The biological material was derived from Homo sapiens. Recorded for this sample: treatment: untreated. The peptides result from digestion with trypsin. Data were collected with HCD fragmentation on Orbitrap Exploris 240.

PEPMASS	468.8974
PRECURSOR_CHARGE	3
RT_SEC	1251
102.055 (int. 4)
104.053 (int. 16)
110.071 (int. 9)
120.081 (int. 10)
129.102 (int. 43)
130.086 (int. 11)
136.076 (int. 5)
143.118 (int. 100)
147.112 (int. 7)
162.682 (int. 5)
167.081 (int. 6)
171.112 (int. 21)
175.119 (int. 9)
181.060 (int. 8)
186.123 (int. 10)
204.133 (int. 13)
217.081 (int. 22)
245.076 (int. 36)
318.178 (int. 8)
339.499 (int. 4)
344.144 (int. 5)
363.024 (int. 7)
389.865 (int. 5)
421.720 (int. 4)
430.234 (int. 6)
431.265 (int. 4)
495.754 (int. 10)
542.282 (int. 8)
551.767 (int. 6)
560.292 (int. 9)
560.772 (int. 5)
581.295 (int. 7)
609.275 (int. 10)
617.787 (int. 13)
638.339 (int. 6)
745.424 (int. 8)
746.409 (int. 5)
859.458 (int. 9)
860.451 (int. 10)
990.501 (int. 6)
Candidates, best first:
1. AVDEMNGKELNGK, probability 99%
Formula: C57H97N17O22S | Matched intensity: 76% | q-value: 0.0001 | Neutral mass: 1403.670 Da
Explained peaks:
143.118,a2
129.102,y1-H2O
245.076,internal DE
217.081,internal DE-CO
171.112,b2
104.053,immonium M
204.133,y2
617.787,y11++
130.086,y1-NH3
186.123,y2-H2O
609.275,y11-NH3++
495.754,y9++
859.458,y8
745.424,y7
318.178,y3
147.112,y1
430.234,y8++
990.501,y9
551.767,y10-NH3++
344.144,internal VDE
102.055,immonium E
421.720,y8-NH3++
431.265,y4